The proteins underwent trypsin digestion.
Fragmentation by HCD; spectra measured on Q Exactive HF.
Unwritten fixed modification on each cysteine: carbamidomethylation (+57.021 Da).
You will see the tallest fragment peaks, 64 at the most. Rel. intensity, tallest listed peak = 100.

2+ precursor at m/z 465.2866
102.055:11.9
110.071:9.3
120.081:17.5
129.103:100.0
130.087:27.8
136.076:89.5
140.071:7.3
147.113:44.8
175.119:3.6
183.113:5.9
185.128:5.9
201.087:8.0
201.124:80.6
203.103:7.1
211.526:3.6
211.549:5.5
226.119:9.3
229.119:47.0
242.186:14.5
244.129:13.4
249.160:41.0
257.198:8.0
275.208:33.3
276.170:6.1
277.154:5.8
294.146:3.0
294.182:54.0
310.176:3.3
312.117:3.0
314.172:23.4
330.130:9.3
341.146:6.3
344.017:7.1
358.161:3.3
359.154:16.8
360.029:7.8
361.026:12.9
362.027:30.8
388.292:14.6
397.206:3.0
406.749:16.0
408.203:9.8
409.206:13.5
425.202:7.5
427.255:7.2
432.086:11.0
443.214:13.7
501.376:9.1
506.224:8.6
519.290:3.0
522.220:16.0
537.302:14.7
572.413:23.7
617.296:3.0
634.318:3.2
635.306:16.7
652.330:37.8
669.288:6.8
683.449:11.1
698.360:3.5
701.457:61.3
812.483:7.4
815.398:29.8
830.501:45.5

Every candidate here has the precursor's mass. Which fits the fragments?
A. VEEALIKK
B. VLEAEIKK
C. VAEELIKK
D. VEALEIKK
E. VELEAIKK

Best fit: A
The number of matched b and y ions is 9 for A, 4 for B, 5 for C, 6 for D and 6 for E.

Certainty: 0.99
Peak labels: {"147.113": "y1", "275.208": "y2", "388.292": "y3", "501.376": "y4", "572.413": "y5", "701.457": "y6", "830.501": "y7", "229.119": "b2", "358.161": "b3", "129.103": "y1-H2O", "130.087": "y1-NH3", "257.198": "y2-H2O", "683.449": "y6-H2O", "812.483": "y7-H2O", "406.749": "y7-H2O^2", "201.124": "a2", "312.117": "internal EEA-H2O", "314.172": "internal EAL", "330.130": "internal EEA", "427.255": "internal EALI", "443.214": "internal EEAL", "102.055": "E immonium"}
Probable co-eluting peptide: LYDKDFK [z=2] - b2 277.154, y2 294.182, y3 409.206, y4 537.302, b5 635.306, y5 652.330, y6 815.398